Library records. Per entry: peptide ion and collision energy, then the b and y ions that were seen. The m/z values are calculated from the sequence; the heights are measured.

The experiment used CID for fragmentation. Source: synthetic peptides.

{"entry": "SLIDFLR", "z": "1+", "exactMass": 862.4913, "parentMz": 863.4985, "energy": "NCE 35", "mass": [288.203, 314.207, 429.234, 435.271, 550.298, 576.303, 663.382, 689.387], "intensity": [1, 2, 5, 100, 7, 8, 3, 4], "ann": ["y2", "b3", "b4", "y3", "y4", "b5", "y5", "b6"]}

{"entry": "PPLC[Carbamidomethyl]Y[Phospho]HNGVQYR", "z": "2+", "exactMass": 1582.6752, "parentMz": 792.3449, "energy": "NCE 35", "mass": [338.182, 466.241, 468.228, 558.735, 559.728, 565.309, 622.331, 623.757, 638.750, 695.292, 705.289, 711.257, 736.374, 743.818, 848.316, 873.433, 962.359, 1116.462, 1118.449, 1246.507, 1276.493, 1389.577, 1409.571], "intensity": [2, 6, 1, 2, 1, 2, 7, 3, 3, 13, 3, 6, 11, 100, 4, 6, 3, 3, 5, 3, 3, 2, 5], "ann": ["y2", "y3", "b4", "y8++", "b9++", "y4", "y5", "b10++", "y9++", "y10++", "b11++", "b5", "y6", "y11++", "b6", "y7", "b7", "y8", "b9", "b10", "y9", "y10", "b11"]}

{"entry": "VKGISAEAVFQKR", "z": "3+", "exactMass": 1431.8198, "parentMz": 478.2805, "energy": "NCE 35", "mass": [175.119, 228.171, 289.674, 303.214, 339.208, 374.727, 378.716, 398.276, 428.250, 431.272, 439.248, 501.785, 518.283, 556.345, 574.825, 578.341, 603.336, 629.861, 667.383, 677.409, 685.388, 748.446, 756.425], "intensity": [2, 5, 5, 1, 2, 9, 7, 1, 1, 4, 9, 2, 8, 2, 4, 9, 100, 2, 15, 4, 3, 3, 2], "ann": ["y1", "b2", "y4++", "y2", "y5++", "y6++", "b8++", "b4", "b9++", "y3", "y7++", "b10++", "y9++", "b6", "y10++", "y4", "y11++", "b12++", "y12++", "y5", "b7", "y6", "b8"]}